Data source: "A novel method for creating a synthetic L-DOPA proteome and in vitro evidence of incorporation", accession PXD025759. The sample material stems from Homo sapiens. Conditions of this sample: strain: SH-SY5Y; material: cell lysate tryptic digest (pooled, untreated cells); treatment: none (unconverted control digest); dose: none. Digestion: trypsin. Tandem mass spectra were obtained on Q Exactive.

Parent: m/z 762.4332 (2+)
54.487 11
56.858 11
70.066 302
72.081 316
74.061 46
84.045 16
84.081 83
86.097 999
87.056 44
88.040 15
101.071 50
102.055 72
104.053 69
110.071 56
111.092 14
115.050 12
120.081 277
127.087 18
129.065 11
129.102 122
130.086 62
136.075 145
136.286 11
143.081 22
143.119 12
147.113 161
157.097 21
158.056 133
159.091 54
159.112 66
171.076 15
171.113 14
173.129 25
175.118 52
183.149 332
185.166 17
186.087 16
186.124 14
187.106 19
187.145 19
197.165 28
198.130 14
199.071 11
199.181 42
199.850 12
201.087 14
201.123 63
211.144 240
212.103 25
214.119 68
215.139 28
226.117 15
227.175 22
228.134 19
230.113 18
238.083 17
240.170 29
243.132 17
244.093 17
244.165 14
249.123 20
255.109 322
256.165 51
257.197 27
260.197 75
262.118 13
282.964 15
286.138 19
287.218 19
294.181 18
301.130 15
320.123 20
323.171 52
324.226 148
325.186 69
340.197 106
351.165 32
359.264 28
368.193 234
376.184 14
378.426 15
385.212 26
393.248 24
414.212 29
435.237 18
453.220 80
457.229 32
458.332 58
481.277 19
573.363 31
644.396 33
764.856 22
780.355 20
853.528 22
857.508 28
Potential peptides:
  (carb)-NPILWNVADVVIK (probable, 90%)
PTMs: carbamylation on the N-terminus
Monoisotopic mass: 1522.8508 Da
Precursor error: +0.7 ppm
Cleavages seen: 11 of 12
Protein: Dolichyl-diphosphooligosaccharide--protein glycosyltransferase subunit 2 (RPN2, P04844)
Protein's organism: Homo sapiens
Order not fixed by the main ion series: N6-V7
Marked peaks:
- 70.066: imm P
- 72.081: imm V
- 84.081: imm K-NH3
- 86.097: imm L/I
- 87.056: imm N
- 88.040: imm D
- 129.102: y1-H2O
- 130.086: y1-NH3
- 143.119: internal VA-CO
- 147.113: y1
- 158.056: b1
- 159.091: imm W
- 171.113: internal VA
- 183.149: internal PI-CO
- 186.124: internal NV-CO
- 199.181: internal IL-CO
- 211.144: internal PI
- 214.119: internal NV
- 227.175: internal IL
- 238.083: b2-NH3
- 255.109: b2
- 260.197: y2
- 286.138: internal VAD
- 301.130: internal WN
- 324.226: internal PIL
- 340.197: a3
- 351.165: b3-NH3
- 359.264: y3
- 368.193: b3
- 414.212: internal LWN
- 458.332: y4
- 481.277: b4
- 573.363: y5
- 644.396: y6
- 857.508: y8